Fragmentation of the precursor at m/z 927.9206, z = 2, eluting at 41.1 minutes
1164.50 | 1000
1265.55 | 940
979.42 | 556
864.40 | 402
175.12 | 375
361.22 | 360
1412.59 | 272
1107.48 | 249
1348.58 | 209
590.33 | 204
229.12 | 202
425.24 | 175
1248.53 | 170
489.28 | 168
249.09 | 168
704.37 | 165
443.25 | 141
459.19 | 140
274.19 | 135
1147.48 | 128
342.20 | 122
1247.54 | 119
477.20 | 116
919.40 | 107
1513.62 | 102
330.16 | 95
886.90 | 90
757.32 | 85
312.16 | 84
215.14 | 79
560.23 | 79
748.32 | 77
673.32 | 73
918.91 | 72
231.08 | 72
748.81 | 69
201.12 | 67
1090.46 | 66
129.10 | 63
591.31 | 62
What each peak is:
175.12,y1
274.19,y2
361.22,y3
489.28,y4
590.33,y5
704.37,y6
864.40,y7
979.42,y8
1107.48,y9
1164.50,y10
1265.55,y11
1412.59,y12
1513.62,y13
757.32,y13^2+
229.12,b2
342.20,b3
443.25,b4
1090.46,y9-17
1147.48,y10-17
1247.54,y11-18
1248.53,y11-17
1348.58,y12-64
748.32,y13-18^2+
748.81,y13-17^2+
425.24,b4-18
673.32,b6-18
201.12,a2
918.91,prec-18^2+
919.40,prec-17^2+
215.14,int(LT)
231.08,int(TM(ox)-18)
249.09,int(TM(ox))
312.16,int(DLT-18)
330.16,int(DLT)
Suggested sequence: LDLTM(ox)TGQDC(cam)NTQSVR, probability 99%
Modified residues: oxidation on M5 and carbamidomethylation on C10
Formula: C72H123N23O30S2
Error: +1.0 ppm
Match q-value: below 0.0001
Organism: Nasonia vitripennis

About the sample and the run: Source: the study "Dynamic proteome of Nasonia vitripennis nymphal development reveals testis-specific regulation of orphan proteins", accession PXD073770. The sample originates from Nasonia vitripennis. Proteolysis: trypsin. Spectrometer: Q Exactive HF.